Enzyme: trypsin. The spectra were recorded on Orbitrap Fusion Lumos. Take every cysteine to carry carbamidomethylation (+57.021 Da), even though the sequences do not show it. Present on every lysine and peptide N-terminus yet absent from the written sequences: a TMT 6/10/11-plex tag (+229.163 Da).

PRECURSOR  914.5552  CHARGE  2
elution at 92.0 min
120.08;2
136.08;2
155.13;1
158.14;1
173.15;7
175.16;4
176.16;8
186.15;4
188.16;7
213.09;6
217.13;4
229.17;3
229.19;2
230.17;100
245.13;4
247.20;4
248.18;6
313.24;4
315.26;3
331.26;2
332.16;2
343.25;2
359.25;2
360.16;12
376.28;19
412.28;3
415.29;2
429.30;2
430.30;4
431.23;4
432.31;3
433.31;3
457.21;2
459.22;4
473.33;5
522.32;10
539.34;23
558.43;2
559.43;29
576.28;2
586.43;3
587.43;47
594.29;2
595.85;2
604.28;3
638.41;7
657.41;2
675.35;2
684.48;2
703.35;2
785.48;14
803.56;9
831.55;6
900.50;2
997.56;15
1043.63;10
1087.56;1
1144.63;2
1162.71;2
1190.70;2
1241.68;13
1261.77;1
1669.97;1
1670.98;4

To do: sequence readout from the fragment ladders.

The precursor sits at m/z 914.5552 with charge 2+, so the neutral mass is 1827.096 Da.

With water plus a proton (19.018) as the starting point, the y ladder from the C-terminus reads:
y1 376.28: +357.26 = K(+229.16)
y2 539.34: +163.06 = Y
y3 638.41: +99.07 = V
y4 785.48: +147.07 = F
y5 900.50: +115.02 = D
y6 997.56: +97.06 = P
y7 1144.63: +147.07 = F
y8 1241.68: +97.05 = P
From the last y ion up to MH+: 586.42 = K(+229.16) with the terminal +229.16

From the N-terminus, the b series, with one proton (1.007) as its origin:
b1 587.43: +586.42 = K(+229.16) with the terminal +229.16
b2 684.48: +97.05 = P
b3 831.55: +147.07 = F
b5 1043.63: +212.08 = perhaps D + P (order unknown)
b6 1190.70: +147.07 = F
Gap between the last b ion and the whole peptide (MH+, less water): 619.39 = a stretch that the mass alone does not identify

Result: KPFPDFVYK, 1827.090 Da (calculated).

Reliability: 99%
Peak annotations: y1 +K (376.28), y2 +Y (539.34), y3 +V (638.41), y4 +F (785.48), y5 +D (900.50), y6 +P (997.56), y7 +F (1144.63), y8 +P (1241.68), b1 +K (587.43), b2 +P (684.48), b3 +F (831.55), b5 +PD (1043.63), b5^2 (522.32), b6 +F (1190.70), b6^2 (595.85), y1-NH3 (359.25), a1 (559.43), a3 (803.56), a6 (1162.71), internal-PD (213.09), internal-PF-CO (217.13), internal-PF (245.13), internal-FPD (360.16), internal-PFPD (457.21), internal-PDFV (459.22), internal-PFPDF (604.28), internal-PFPDFV (703.35), Imm-F (120.08), Imm-Y (136.08), intact tag (230.17)